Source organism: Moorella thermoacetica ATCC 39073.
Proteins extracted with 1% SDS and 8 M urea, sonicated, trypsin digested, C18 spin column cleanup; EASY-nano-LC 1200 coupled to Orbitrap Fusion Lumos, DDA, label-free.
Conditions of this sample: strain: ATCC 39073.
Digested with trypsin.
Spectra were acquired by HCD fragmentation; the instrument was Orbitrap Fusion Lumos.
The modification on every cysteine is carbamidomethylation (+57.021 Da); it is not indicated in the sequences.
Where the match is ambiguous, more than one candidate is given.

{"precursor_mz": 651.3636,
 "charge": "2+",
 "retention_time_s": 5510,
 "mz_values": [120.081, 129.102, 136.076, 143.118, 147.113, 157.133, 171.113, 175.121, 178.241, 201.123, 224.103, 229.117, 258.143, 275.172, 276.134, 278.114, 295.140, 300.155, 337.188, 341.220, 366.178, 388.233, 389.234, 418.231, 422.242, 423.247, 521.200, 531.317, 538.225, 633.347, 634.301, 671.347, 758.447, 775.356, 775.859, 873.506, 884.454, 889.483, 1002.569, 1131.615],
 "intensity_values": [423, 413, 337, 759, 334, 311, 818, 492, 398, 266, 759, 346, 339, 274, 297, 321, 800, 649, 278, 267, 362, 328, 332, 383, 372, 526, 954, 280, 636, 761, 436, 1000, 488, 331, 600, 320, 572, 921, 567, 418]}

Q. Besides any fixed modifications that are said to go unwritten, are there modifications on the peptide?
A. No modification to report.

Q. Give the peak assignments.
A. 147.11 = y1; 418.23 = y4; 531.32 = y5; 758.45 = y7; 889.48 = y8; 1002.57 = y9; 1131.62 = y10; 171.11 = b2; 300.16 = b3; 129.10 = y1-H2O; 143.12 = a2; 341.22 = int NLI

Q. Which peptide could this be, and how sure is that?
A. VAEIMNLIGDVK
Probability: 0.99

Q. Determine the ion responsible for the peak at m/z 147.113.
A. m/z: 147.113 | Ion: y1 | Description: the last residue (K), charge 1+

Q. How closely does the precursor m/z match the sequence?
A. The calculated m/z comes out at 651.3603, for an error of +5.0 ppm.

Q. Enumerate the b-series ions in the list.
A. b2 and b3.

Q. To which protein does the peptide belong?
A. Ribose-phosphate pyrophosphokinase (prs, Q2RMC4), residues 210 to 221 (other genes whose proteins hold it: 1).